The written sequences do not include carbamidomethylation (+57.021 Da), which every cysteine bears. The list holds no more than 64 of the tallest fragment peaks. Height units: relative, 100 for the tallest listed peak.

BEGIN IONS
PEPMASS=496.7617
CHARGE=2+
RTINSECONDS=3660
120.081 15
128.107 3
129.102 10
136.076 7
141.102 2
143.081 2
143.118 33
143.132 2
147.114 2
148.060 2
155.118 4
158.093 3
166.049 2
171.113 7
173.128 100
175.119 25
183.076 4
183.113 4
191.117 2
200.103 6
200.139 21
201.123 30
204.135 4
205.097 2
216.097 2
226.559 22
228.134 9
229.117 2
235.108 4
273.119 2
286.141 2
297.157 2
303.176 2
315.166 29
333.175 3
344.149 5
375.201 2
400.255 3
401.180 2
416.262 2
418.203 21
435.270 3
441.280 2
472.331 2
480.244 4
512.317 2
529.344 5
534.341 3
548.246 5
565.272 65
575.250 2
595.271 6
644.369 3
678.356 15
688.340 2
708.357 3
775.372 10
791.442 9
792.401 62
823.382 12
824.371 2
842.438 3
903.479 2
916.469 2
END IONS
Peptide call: SINIFGADR, 50%; or SLNIFGADR, 50%
Leucine and isoleucine cannot be told apart here.
Fragment ions under the best match: 120.081 = imm. F, 158.093 = y1-NH3, 173.128 = a2, 175.119 = y1, 183.113 = b2-H2O, 200.139 = int. IN-CO, 201.123 = b2, 205.097 = int. FG, 228.134 = int. IN, 273.119 = y2-NH3, 297.157 = b3-H2O, 315.166 = b3, 375.201 = int. NIF, 401.180 = y4-NH3, 418.203 = y4, 548.246 = y5-NH3, 565.272 = y5, 678.356 = y6, 775.372 = y7-NH3, 792.401 = y7

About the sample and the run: Sample source (organism): Fervidobacterium changbaicum. Sample details: strain: CBS-1; genome: CP026721. The peptides result from digestion with trypsin. Measured on Orbitrap Exploris 480.